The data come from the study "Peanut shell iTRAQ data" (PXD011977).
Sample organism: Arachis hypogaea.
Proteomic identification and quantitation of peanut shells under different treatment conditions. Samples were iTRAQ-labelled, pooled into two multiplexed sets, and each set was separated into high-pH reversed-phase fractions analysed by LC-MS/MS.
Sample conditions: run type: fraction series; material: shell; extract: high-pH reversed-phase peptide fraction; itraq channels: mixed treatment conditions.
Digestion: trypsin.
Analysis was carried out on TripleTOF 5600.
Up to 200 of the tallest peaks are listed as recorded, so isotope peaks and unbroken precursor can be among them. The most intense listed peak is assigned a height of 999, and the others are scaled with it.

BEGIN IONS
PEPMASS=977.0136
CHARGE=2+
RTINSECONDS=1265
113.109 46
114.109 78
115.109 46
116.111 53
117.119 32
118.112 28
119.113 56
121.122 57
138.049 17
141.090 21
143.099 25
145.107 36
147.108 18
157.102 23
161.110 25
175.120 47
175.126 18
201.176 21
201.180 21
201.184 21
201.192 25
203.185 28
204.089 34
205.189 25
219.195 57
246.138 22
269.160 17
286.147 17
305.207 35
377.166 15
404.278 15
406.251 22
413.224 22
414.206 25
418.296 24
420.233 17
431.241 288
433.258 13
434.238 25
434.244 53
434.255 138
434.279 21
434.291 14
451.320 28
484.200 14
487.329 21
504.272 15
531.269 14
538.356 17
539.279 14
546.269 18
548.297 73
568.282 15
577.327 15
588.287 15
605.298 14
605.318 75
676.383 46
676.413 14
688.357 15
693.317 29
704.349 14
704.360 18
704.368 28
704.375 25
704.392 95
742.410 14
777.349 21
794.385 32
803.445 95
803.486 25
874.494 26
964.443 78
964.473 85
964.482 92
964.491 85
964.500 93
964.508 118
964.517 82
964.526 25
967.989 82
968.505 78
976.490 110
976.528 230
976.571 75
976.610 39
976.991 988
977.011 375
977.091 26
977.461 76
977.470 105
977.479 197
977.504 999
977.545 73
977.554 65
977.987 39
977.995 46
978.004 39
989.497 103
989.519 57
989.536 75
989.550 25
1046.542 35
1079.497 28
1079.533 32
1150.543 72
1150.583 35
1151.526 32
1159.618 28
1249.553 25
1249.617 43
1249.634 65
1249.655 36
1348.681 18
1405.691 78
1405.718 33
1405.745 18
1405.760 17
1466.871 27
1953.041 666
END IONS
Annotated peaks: 175.120 y1 +R, 431.241 y4 +QGA, 546.269 y5 +D, 794.385 y7 +TF, 964.482 y9 +GI, 1079.497 y10 +D, 1150.543 y11 +A, 1249.617 y12 +V, 1348.681 y13 +V, 1405.718 y14 +G, 434.255 b1 +(itraq8)-E, 548.297 b2 +N, 605.318 b3 +G, 704.392 b4 +V, 803.445 b5 +V, 874.494 b6 +A, 989.519 b7 +D, 1046.542 b8 +G, 1159.618 b9 +I, 286.147 y3-NH3, 413.224 y4-H2O, 414.206 y4-NH3, 777.349 y7-NH3, 531.269 b2-NH3, 588.287 b3-NH3, 577.327 a3, 967.989 precursor-H2O++, 968.505 precursor-NH3++, 113.109 tag reporter, 114.109 tag reporter, 115.109 tag reporter, 116.111 tag reporter, 117.119 tag reporter, 118.112 tag reporter, 119.113 tag reporter, 121.122 tag reporter
Rank 1: (itraq8)-ENGVVADGITFDQGAR (prob. 0.99)
Mods: an iTRAQ 8-plex tag on the N-terminus | Molecular formula: C76[13C]7H133N24[15N]O29 | Theoretical neutral mass: 1951.9906 Da | Intensity explained: 24% | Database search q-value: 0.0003